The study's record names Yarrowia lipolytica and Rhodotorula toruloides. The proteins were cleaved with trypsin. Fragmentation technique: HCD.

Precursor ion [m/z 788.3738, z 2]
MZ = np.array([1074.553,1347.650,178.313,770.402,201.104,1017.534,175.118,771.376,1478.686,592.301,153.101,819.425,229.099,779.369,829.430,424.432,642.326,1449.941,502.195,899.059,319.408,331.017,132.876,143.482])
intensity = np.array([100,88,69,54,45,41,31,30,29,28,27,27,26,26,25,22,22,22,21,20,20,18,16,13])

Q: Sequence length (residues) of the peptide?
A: 15 residues.

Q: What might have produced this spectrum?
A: PMSGEGPTQVTTTNR - firm

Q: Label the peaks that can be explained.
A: 175.118 (y(1)); 201.104 (a(2)); 229.099 (b(2)); 502.195 (b(5)); 592.301 (y(5)); 779.369 (p-H2O++); 819.425 (y(7)); 1017.534 (y(9)); 1074.553 (y(10)); 1347.650 (y(13)); 1478.686 (y(14))

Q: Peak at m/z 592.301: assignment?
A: The peak at m/z 592.301 comes from y(5), that is, the last 5 residues (TTTNR), charge 1+.

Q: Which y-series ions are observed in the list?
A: y1, y5, y7, y9, y10, y13 and y14.

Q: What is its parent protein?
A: RHTO0S29e00496g1_1 (RHTO0S_29e00496g, A0A061BNS3, Rhodotorula toruloides), residues 71 to 85; number of other genes with the same peptide: 2.

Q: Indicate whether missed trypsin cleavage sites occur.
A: None.